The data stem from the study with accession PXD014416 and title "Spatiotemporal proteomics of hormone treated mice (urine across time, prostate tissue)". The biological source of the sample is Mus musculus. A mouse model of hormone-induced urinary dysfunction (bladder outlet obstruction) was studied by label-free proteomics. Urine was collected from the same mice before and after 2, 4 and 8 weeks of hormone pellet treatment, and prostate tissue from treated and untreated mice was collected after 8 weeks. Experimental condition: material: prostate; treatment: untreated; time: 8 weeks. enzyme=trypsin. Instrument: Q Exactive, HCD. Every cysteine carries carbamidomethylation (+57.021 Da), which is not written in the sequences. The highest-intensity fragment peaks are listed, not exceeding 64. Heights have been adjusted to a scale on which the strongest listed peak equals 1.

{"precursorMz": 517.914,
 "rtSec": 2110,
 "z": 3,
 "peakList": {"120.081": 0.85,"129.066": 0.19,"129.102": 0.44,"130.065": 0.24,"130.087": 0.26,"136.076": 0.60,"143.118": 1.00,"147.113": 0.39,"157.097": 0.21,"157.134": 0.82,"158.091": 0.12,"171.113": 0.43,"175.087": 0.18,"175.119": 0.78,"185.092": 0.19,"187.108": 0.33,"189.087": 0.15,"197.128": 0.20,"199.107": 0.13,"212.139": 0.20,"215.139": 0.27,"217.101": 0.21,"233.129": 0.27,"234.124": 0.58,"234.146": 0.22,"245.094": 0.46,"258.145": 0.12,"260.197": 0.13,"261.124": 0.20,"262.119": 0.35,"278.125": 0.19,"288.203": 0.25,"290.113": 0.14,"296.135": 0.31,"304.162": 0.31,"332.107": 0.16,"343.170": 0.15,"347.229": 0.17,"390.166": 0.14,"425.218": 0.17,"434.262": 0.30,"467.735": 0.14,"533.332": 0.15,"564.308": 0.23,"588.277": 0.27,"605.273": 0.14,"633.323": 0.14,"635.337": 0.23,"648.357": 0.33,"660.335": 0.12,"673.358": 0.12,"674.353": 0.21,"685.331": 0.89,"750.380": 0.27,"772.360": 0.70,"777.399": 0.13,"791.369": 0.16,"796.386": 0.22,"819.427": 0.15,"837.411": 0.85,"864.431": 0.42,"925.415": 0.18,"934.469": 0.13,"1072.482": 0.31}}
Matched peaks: 120.081: imm F | 157.134: a_2 | 129.102: y_1-H2O | 147.113: y_1 | 1072.482: y_10 | 434.262: y_4 | 130.087: y_1-NH3 | 925.415: y_9 | 347.229: y_3 | 605.273: y_11^2 | 260.197: y_2
Ranked matches:
1. AISAHFDDSSSSSLK 0.99
Theoretical neutral mass: 1550.7213 Da | Bonds covered: 7 of 14 | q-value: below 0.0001 | Source protein: Core histone macro-H2A.2 (Macroh2a2, Q8CCK0) | Observed mass: 1550.720 Da | Stretches of unproven order: A1-A4, D7-S11